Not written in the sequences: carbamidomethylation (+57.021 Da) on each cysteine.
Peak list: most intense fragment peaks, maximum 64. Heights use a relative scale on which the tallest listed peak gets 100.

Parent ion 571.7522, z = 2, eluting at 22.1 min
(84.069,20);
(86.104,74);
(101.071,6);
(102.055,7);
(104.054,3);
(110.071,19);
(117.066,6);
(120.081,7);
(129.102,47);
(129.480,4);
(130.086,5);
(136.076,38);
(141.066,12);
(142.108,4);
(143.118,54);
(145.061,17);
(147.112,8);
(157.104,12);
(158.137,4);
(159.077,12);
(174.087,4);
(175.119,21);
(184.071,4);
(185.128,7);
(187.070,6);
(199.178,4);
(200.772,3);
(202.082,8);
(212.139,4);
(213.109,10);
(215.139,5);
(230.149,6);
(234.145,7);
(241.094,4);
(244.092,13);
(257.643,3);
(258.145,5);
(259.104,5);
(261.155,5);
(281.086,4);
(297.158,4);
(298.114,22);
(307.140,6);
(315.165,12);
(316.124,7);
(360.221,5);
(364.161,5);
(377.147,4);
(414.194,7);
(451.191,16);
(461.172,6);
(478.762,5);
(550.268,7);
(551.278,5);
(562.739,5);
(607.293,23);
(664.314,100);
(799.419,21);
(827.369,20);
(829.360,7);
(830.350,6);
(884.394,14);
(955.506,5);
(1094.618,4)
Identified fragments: 664.314 = y8, 136.076 = imm(Y), 607.293 = y7, 298.114 = b5-H2O, 175.119 = y1, 145.061 = b2, 884.394 = y10, 202.082 = b3, 316.124 = b5, 120.081 = imm(F), 550.268 = y6, 414.194 = y9++, 461.172 = b6-H2O, 117.066 = a2, 259.104 = b4, 174.087 = a3, 241.094 = b4-H2O, 184.071 = b3-H2O
Best hit: SGGGGYGGGGGGFR, secure
Intensity explained: 37%; Observed mass: 1141.490 Da; Order not fixed by the main ion series: S1-G2, G9-F13

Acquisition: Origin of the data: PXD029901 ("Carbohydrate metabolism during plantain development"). The sample analysed here came from Musa AAB Group. Fruit pulp proteomes of two plantain banana cultivars were followed from bunch emergence to maturity to study starch and sugar synthesis and breakdown. Five plants per cultivar were sampled repeatedly, one fruit per plant, at successive weeks after bunch emergence (6 to 12 weeks analysed by proteomics), combined with metabolite quantification and flux modelling. Sample conditions: material: fruit pulp; extract: phenol extraction, ammonium acetate precipitation, tryptic digest. Peptides were produced with trypsin as the protease. Spectra from Q Exactive.